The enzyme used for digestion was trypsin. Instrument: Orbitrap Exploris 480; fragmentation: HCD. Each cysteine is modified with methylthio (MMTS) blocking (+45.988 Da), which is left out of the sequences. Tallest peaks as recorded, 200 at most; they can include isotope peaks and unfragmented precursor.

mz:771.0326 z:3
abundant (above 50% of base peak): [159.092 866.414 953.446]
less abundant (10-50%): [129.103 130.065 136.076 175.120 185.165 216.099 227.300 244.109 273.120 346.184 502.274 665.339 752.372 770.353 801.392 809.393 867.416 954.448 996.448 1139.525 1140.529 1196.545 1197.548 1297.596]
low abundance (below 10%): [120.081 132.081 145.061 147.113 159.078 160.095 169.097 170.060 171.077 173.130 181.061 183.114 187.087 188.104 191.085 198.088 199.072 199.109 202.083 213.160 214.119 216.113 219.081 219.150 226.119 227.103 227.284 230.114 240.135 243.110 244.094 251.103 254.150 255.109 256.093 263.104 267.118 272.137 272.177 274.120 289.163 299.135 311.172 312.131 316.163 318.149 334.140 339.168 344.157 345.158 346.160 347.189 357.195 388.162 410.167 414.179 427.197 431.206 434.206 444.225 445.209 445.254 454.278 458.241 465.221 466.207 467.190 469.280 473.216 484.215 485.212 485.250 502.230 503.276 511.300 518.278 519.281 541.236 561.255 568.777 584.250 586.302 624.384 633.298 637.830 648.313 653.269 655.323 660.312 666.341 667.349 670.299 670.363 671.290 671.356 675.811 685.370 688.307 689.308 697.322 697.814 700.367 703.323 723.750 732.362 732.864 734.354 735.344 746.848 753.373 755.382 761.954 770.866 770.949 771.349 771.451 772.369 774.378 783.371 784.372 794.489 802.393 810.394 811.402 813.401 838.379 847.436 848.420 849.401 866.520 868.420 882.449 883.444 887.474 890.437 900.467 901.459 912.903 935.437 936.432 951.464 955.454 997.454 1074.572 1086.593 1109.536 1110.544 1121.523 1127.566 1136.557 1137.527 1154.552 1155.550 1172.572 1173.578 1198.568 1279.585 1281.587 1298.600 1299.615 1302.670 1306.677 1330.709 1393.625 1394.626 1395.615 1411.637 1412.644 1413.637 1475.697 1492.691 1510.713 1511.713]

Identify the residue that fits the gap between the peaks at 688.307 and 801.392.
That is a gap of 113.085, so it matches leucine or isoleucine (L/I) (residue mass 113.084).

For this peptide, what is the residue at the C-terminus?
Arginine, R.

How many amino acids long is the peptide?
23 residues long.

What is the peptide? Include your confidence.
SQGATGWLVNTGWSGGSYGVGNR
Reliability: near certain, 99%
Other contenders: none close

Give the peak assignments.
Imm-Y at 136.076, int. SG at 145.061, int. TG at 159.078, Imm-W at 159.092, Imm-W 13C at 160.095, y1 at 175.120, int. LV-CO at 185.165, a2 at 188.104, b2-H2O at 198.088, b2-NH3 at 199.072, int. SGG at 202.083, int. LV at 213.160, int. VN at 214.119, b2 at 216.099, int. GW-CO at 216.113, int. GAT at 230.114, int. GW at 244.109, int. SY at 251.103, b3-H2O at 255.109, b3-NH3 at 256.093, y2-NH3 at 272.137, b3 at 273.120, int. WS at 274.120, y2 at 289.163, a4 at 316.163, b4 at 344.157, int. TGW at 345.158, y3 at 346.184, y3 13C at 347.189, int. GWL at 357.195, int. GWSG at 388.162, b5-H2O at 427.197, b5 at 445.209, y4 at 445.254, int. TGWL at 458.241, b6-H2O at 484.215, y5-NH3 at 485.250, b6 at 502.230, y5 at 502.274, y5 13C at 503.276, y6-NH3 at 648.313, a7 at 660.312, y6 at 665.339, y6 13C at 666.341, y6 13C2 at 667.349, b7-H2O at 670.299, b7 at 688.307, b7 13C at 689.308, y14-H2O^2 at 697.322, y14-NH3^2 at 697.814, y7-H2O at 734.354, y7-NH3 at 735.344, y15-H2O^2 at 746.848, y7 at 752.372, y7 13C at 753.373, b8 at 801.392, b8 13C at 802.393, y8 at 809.393, y8 13C at 810.394, y8 13C2 at 811.402, y9 at 866.414, y9 13C at 867.416, y9 13C2 at 868.420, b9-H2O at 882.449, b9-H2O 13C at 883.444, b9 at 900.467, y10-H2O at 935.437, y10 at 953.446, y10 13C at 954.448, y10 13C2 at 955.454, y11-H2O at 1121.523, y11 at 1139.525, y11 13C at 1140.529, b12-H2O at 1154.552, b12-H2O 13C at 1155.550, b12 at 1172.572, b12 13C at 1173.578, y12 at 1196.545, y12 13C at 1197.548, y13-H2O at 1279.585, y13 at 1297.596, y13 13C at 1298.600, y14-H2O at 1393.625, y14-H2O 13C at 1394.626, y14 at 1411.637, y14 13C at 1412.644, y14 13C2 at 1413.637, y15-H2O at 1492.691, y15 at 1510.713, y15 13C at 1511.713

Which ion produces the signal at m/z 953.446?
Assignment for m/z 953.446: y10, i.e. the last 10 residues (SGGSYGVGNR), charge 1+.